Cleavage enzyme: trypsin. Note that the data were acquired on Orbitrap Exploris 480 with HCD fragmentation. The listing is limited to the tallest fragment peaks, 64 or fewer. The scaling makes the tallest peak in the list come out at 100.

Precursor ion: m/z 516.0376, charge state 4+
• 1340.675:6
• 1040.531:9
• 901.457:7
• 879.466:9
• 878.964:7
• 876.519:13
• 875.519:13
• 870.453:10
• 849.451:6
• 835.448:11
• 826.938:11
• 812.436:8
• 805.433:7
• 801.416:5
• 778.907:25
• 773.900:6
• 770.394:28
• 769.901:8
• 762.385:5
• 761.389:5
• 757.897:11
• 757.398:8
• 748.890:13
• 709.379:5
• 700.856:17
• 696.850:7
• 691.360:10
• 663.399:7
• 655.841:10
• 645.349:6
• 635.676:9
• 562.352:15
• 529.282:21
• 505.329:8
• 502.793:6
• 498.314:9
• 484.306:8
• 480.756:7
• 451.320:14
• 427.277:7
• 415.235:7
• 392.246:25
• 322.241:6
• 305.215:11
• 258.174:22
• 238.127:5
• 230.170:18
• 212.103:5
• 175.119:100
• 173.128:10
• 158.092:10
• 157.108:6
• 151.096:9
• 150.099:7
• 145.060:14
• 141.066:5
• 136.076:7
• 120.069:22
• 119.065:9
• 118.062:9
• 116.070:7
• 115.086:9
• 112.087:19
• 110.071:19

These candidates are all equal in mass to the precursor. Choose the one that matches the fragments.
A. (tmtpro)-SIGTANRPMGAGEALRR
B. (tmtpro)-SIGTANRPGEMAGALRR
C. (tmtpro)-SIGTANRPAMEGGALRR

Answer: A
b and y ions matched to peaks: 15 for A, 12 for B and 12 for C.

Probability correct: 0.99
Explained peaks: 112.087 is Imm-R-NH3 | 157.108 is y1-H2O | 158.092 is y1-NH3 | 175.119 is y1 | 258.174 is y4++ | 305.215 is tag ion | 392.246 is b1 | 415.235 is y8++ | 427.277 is y3-NH3 | 480.756 is y9++ | 498.314 is y4-NH3 | 502.793 is b7++ | 505.329 is b2 | 529.282 is y10++ | 562.352 is b3 | 645.349 is b10++ | 655.841 is y12-NH3++ | 663.399 is b4 | 691.360 is y13-NH3++ | 709.379 is b12++ | 769.901 is y15-H2O++ | 770.394 is y15-NH3++ | 773.900 is b13++ | 778.907 is y15++ | 812.436 is y8-NH3 | 826.938 is y16-NH3++ | 835.448 is y16++ | 1040.531 is y10-NH3